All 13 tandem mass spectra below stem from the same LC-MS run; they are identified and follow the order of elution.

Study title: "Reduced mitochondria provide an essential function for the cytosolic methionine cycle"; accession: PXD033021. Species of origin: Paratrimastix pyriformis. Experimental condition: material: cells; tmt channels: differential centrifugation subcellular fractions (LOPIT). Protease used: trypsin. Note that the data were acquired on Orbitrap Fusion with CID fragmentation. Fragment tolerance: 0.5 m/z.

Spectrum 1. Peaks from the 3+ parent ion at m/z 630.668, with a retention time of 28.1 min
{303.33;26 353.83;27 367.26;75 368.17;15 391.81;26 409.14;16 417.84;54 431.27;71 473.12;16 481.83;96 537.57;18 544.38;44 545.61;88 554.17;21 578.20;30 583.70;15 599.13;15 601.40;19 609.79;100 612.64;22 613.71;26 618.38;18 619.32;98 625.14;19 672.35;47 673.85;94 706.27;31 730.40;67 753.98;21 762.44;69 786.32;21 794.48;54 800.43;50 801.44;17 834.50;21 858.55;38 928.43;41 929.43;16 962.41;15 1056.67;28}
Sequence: [TMT6plex]-HPNQQQQQQLQQR
How sure: very high
Fragment assignments:
303.33: y2
353.83: b4(2+)
367.26: b1
368.17: b1+i
417.84: b5(2+)
431.27: y3
481.83: b6(2+)
544.38: y4
545.61: b7(2+)
578.20: b3
609.79: b8(2+)
672.35: y5
673.85: b9(2+)
706.27: b4
730.40: b10(2+)
762.44: y12(2+)
794.48: b11(2+)
800.43: y6
801.44: y6+i
834.50: b5
858.55: b12(2+)
928.43: y7
929.43: y7+i
962.41: b6
1056.67: y8

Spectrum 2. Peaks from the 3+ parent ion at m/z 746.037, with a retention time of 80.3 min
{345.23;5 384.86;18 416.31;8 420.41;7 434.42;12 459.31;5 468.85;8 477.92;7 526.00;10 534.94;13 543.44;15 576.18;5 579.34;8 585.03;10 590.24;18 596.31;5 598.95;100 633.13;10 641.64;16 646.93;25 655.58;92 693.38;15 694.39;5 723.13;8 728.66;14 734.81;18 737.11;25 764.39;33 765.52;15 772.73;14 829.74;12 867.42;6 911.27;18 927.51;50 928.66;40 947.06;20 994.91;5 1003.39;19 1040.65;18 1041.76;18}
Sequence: [TMT6plex]-NDHGDVSNQLYANYAIGR
How sure: very high
Fragment assignments:
345.23: y3
384.86: b5(2+)
416.31: y4
434.42: b6(2+)
459.31: b2
477.92: b7(2+)
534.94: b8(2+)
585.03: y10(2+)
596.31: b3
598.95: b9(2+)
655.58: b10(2+)
693.38: y6
694.39: y6+i
734.81: y13(2+)
737.11: b11(2+)
764.39: y7
765.52: y7+i
772.73: b12(2+)
829.74: b13(2+)
867.42: b6
911.27: b14(2+)
927.51: y8
1003.39: b16(2+)
1040.65: y9

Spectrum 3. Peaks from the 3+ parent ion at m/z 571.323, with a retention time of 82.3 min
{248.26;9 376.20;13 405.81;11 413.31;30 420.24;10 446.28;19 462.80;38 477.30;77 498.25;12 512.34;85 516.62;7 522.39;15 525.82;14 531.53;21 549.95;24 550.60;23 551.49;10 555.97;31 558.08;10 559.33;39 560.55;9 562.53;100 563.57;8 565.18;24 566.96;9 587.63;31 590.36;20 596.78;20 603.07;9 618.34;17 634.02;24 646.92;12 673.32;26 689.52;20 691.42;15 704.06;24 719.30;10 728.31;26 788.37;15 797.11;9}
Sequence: [TMT6plex]-TDLHEVVLVGGSTR
How sure: very high
Fragment assignments:
413.31: b5(2+)
420.24: y4
446.28: b2
462.80: b6(2+)
477.30: y5
512.34: b7(2+)
559.33: b3
618.34: b9(2+)
634.02: y12(2+)
646.92: b10(2+)
689.52: y7
691.42: y13(2+)

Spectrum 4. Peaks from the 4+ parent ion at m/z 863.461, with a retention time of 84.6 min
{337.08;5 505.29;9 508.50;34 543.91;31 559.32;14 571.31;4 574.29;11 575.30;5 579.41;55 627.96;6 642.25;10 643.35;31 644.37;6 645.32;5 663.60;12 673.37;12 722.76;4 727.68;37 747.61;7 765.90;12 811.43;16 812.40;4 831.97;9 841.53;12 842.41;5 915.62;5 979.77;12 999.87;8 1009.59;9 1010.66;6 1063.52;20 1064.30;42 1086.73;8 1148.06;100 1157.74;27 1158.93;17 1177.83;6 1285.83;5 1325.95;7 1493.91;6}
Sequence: [TMT6plex]-AAQAASSQAAAPAPAPAPAPAPAPAPSQC[Carbamidomethyl]APTK[TMT6plex]
How sure: high
Fragment assignments:
508.50: b9(2+)
543.91: b10(2+)
559.32: y8(2+)
571.31: b4
574.29: y3
575.30: y3+i
579.41: b11(2+)
627.96: b12(2+)
642.25: b5
643.35: y10(2+)
663.60: b13(2+)
727.68: y12(2+)
747.61: b15(2+)
979.77: y18(2+)
999.87: b21(2+)
1063.52: y20(2+)
1086.73: b10
1148.06: y22(2+)
1157.74: b11
1158.93: b11+i
1285.83: y10
1325.95: b13
1493.91: b15

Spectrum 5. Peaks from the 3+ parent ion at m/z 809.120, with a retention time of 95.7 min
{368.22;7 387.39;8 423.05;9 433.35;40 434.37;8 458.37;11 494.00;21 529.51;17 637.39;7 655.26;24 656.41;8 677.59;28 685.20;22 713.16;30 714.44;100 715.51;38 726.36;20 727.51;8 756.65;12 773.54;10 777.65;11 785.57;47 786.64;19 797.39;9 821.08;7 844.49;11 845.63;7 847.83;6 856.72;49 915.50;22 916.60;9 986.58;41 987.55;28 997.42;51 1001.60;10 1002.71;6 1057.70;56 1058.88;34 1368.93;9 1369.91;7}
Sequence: [TMT6plex]-STAAAAAAAAAPQAASEAPAIGK[TMT6plex]
How sure: high
Fragment assignments:
387.39: b7(2+)
433.35: y2
434.37: y2+i
494.00: b10(2+)
529.51: b11(2+)
677.59: b14(2+)
685.20: y12(2+)
713.16: b15(2+)
714.44: y5
715.51: y5+i
756.65: b16(2+)
773.54: b7
785.57: y6
786.64: y6+i
821.08: b17(2+)
844.49: b8
845.63: b8+i
856.72: b18(2+)
915.50: b9
916.60: b9+i
986.58: b10
987.55: b10+i
997.42: b21(2+)
1001.60: y8
1002.71: y8+i
1057.70: b11
1058.88: b11+i
1368.93: y12
1369.91: y12+i

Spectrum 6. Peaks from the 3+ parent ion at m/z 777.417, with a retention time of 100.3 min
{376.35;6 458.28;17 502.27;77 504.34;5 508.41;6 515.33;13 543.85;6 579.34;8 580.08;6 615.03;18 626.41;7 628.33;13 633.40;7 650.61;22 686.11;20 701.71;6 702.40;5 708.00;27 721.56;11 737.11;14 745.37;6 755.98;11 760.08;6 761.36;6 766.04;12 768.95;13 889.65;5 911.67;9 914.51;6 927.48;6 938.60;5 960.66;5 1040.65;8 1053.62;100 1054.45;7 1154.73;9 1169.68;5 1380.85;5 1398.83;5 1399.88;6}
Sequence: [TMT6plex]-EAEAAATAAAAAAAAQQEQK[TMT6plex]
How sure: high
Fragment assignments:
376.35: y1
504.34: y2
543.85: b10(2+)
579.34: b11(2+)
615.03: b12(2+)
633.40: y3
650.61: b13(2+)
686.11: b14(2+)
721.56: b15(2+)
761.36: y4
889.65: y5
960.66: y6

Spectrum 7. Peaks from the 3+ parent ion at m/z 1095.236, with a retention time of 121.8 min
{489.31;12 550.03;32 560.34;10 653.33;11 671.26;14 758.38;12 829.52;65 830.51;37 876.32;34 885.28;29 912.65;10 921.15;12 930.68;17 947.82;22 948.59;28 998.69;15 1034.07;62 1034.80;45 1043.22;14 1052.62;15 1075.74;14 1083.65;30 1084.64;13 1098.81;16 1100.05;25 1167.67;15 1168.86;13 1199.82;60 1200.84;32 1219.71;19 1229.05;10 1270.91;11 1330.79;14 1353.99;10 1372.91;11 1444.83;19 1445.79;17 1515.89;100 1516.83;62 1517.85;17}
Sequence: [TMT6plex]-EWTSGYVDYNAPAGTATATPATPATALK[TMT6plex]
How sure: high
Fragment assignments:
489.31: y2
550.03: y9(2+)
829.52: y6
830.51: y6+i
876.32: y17-18(2+)
885.28: y17(2+)
912.65: y7-18 or b15-18(2+)
930.68: y7
998.69: b17-18(2+)
1034.07: b18-18(2+)
1043.22: b18(2+)
1052.62: b7
1098.81: y9
1167.67: b8
1168.86: b8+i
1199.82: y10
1200.84: y10+i
1270.91: y11
1330.79: b9
1353.99: b25-18(2+) or y12-18
1444.83: b10
1445.79: b10+i
1515.89: b11
1516.83: b11+i

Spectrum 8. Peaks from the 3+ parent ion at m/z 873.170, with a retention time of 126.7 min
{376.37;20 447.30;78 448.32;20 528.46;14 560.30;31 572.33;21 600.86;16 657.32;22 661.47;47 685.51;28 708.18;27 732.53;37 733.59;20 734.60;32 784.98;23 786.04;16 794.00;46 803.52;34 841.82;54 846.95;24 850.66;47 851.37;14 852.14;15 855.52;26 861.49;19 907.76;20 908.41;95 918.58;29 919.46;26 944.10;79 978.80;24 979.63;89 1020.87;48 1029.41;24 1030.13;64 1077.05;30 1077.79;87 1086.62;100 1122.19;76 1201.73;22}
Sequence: [TMT6plex]-RQEGTATNLLTATLDAATIAK[TMT6plex]
How sure: very high
Fragment assignments:
376.37: y1
447.30: y2
448.32: y2+i
560.30: y3
600.86: b9(2+)
657.32: b10(2+)
661.47: y4
708.18: b11(2+)
732.53: y5
733.59: y5+i
734.60: b12-18(2+)
784.98: b13-18(2+)
794.00: b13(2+)
803.52: y6
850.66: b14(2+)
855.52: b6-17
908.41: b15(2+)
918.58: y7
1029.41: b18(2+)
1077.05: b19-18(2+)

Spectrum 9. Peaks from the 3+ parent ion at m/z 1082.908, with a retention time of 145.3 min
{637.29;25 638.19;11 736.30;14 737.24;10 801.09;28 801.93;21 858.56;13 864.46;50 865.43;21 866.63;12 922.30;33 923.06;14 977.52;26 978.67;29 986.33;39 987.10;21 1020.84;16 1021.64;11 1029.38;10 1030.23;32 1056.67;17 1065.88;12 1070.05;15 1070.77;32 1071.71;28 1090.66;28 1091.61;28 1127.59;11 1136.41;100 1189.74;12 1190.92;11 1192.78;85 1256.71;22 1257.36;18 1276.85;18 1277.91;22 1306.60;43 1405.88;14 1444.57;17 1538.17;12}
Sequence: [TMT6plex]-K[TMT6plex]SEIFSTFSDNQQSVLIQVFEGER
How sure: high
Fragment assignments:
637.29: y5
638.19: y5+i
736.30: y6
801.09: b10(2+)
864.46: y7
865.43: y7+i
922.30: b12(2+)
977.52: y8
986.33: b13(2+)
1070.05: b15-18(2+)
1090.66: y9
1189.74: y10
1190.92: y10+i
1276.85: y11

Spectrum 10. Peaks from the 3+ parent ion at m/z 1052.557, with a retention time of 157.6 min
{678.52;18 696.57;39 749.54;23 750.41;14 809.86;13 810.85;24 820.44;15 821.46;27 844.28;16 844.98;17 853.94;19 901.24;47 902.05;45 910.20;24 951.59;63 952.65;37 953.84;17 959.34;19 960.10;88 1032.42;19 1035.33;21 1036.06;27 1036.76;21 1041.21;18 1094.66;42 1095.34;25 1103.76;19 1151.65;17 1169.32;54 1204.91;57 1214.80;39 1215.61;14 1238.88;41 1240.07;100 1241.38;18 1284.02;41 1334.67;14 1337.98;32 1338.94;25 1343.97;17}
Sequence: [TMT6plex]-LHLENPSQQDINSLVSTVMAASTTTLR
How sure: high
Fragment assignments:
678.52: y6
696.57: b10(2+)
749.54: y7
750.41: y7+i
820.44: y8
901.24: b14-18(2+)
910.20: b14(2+)
951.59: y9
952.65: y9+i
1151.65: y11
1238.88: y12
1240.07: b21(2+)
1337.98: y13

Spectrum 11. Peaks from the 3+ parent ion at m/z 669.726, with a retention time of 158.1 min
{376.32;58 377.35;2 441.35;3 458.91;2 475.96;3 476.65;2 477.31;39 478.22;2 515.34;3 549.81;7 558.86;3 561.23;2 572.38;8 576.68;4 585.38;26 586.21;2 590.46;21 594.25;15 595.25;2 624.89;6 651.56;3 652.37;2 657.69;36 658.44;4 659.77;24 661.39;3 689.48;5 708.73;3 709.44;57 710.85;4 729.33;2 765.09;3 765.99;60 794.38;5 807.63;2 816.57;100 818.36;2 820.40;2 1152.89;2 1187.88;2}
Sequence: [TMT6plex]-LFAPEELSAMVLTK[TMT6plex]
How sure: very high
Fragment assignments:
376.32: y1
377.35: y1+i
477.31: y2
478.22: y2+i
515.34: b7(2+)
549.81: b8-18(2+)
558.86: b8(2+)
572.38: y3-18
585.38: b9-18(2+)
590.46: y3
594.25: b9(2+)
658.44: b4
659.77: b10(2+)
689.48: y4
709.44: b11(2+)
765.99: b12(2+)
816.57: b13(2+)
820.40: y5

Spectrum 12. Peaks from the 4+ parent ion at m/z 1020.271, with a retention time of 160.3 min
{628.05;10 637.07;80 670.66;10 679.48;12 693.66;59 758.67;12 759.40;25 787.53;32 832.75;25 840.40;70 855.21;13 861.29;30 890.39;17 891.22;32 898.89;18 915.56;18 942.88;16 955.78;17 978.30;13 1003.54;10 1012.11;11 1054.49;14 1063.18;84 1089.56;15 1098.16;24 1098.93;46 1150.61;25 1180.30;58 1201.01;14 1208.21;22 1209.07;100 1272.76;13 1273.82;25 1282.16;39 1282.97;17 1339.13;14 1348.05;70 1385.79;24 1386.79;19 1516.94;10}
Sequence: [TMT6plex]-AEEDIGAGDQGIMFGYATNETPELMPLSHLLATK[TMT6plex]
How sure: high
Fragment assignments:
637.07: b11(2+)
670.66: y10(2+)
693.66: b12(2+)
787.53: b5
840.40: y13(2+)
855.21: y21(3+)
898.89: y22(3+)
915.56: b7
978.30: b17(2+)
1012.11: y16(2+)
1098.16: y18(2+) or y29(3+)
1201.01: b21(2+)
1208.21: y20(2+)
1209.07: y9
1272.76: b11
1282.16: y21(2+)
1385.79: b12
1386.79: b12+i
1516.94: b13

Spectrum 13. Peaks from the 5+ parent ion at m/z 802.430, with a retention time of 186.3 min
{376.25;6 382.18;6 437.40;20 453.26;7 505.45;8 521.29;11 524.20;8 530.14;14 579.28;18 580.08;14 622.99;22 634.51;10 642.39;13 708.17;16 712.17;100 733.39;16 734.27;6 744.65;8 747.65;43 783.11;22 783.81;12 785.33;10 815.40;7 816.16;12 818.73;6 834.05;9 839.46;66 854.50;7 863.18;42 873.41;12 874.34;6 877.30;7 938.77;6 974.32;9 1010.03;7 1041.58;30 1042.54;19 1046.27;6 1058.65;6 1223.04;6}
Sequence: [TMT6plex]-GFEGLPDLVSGLNFEAAAAAAAAAAAPAAAAPAPAAEEK[TMT6plex]
How sure: high
Fragment assignments:
376.25: y1
437.40: y6(2+)
505.45: y2
521.29: y8(2+)
622.99: b10(2+)
634.51: y3
708.17: b12(2+)
712.17: y13(2+)
733.39: b5
734.27: b5+i
747.65: y14(2+)
783.11: y15(2+)
818.73: y16(2+)
873.41: y6
874.34: y6+i
1041.58: y8
1042.54: y8+i
1058.65: b8